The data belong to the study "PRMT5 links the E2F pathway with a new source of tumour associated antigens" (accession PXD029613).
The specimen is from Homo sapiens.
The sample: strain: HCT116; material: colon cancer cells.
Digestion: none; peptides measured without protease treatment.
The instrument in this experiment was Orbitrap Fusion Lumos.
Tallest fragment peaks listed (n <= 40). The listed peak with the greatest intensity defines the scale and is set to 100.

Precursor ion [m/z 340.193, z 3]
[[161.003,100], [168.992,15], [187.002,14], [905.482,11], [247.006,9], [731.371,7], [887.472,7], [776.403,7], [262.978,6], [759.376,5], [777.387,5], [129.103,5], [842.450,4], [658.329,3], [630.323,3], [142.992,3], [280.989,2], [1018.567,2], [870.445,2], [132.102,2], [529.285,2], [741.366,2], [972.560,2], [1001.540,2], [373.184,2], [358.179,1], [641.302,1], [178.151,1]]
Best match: RTDRETKL - 0.90
Mods: none
Formula: C41H75N15O15
Explained intensity: 13%
Backbone bonds with an ion: 5 of 7
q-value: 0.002
Protein match: Cyclin-dependent kinase 6 (CDK6, Q00534)
Taxon: Homo sapiens
Measured neutral mass: 1017.557 Da
Residues whose order the peaks leave open: R1-D3
Peaks accounted for:
  132.102 y(1)
  373.184 b(3)
  529.285 b(4)
  641.302 b(5)-17
  658.329 b(5)
  741.366 b(6)-18
  759.376 b(6)
  870.445 b(7)-17
  887.472 b(7)
  1018.567 p